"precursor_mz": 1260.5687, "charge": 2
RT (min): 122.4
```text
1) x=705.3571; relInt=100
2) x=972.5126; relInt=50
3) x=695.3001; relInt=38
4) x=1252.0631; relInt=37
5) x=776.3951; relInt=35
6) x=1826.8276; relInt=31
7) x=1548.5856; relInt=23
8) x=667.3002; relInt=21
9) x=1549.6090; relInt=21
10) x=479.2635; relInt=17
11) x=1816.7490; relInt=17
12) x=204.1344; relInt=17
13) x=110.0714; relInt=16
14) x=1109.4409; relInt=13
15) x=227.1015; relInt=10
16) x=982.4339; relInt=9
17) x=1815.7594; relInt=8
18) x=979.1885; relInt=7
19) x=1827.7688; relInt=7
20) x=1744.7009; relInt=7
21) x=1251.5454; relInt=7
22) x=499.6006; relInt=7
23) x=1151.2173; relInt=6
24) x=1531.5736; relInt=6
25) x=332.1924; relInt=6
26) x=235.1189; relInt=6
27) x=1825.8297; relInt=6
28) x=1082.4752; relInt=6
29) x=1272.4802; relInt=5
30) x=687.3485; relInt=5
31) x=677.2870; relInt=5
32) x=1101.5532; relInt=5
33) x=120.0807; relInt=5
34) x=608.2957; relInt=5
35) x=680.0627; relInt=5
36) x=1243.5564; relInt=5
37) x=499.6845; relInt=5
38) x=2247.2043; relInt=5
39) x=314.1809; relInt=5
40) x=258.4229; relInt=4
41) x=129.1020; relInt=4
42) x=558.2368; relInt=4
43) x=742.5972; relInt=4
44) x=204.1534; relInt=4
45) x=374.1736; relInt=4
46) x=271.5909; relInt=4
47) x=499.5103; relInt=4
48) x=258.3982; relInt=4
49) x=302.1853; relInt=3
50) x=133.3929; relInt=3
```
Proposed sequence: EIDAEHPSDDYFEPVAPEFQGK
Match probability: 0.99
Modifications: none
Formula: C113H158N26O40
Mass error: +4.0 ppm
Matched intensity: 76%
Bond coverage: 12 of 21
Source protein: ATP-binding cassette sub-family A member 6 (ABCA6, Q8N139)
Location: 454-475
Neutral mass: 2519.123 Da
Stretches of unproven order: E1-E5, P7-D10, P14-V15, G21-K22
Matched peaks: imm. H = 110.0714; imm. F = 120.0807; y1-H2O = 129.1020; y2 = 204.1344; int(EP) = 227.1015; int(HP) = 235.1189; y3-H2O = 314.1809; y3 = 332.1924; y4 = 479.2635; b5 = 558.2368; y5 = 608.2957; a6 = 667.3002; b6-H2O = 677.2870; y6-H2O = 687.3485; b6 = 695.3001; y6 = 705.3571; y7 = 776.3951; y9 = 972.5126; y10 = 1101.5532; b10 = 1109.4409; precursor-H2O 2+ = 1251.5454; precursor-NH3 2+ = 1252.0631; b11 = 1272.4802; b13 = 1548.5856; b15 = 1744.7009; b16 = 1815.7594; b16 M+1 = 1816.7490; y16 = 1825.8297

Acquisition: The sample was obtained from Homo sapiens. Conditions of this sample: method: Q Exactive, LC-MS/MS. Cleavage enzyme: trypsin. Fragmentation used: HCD.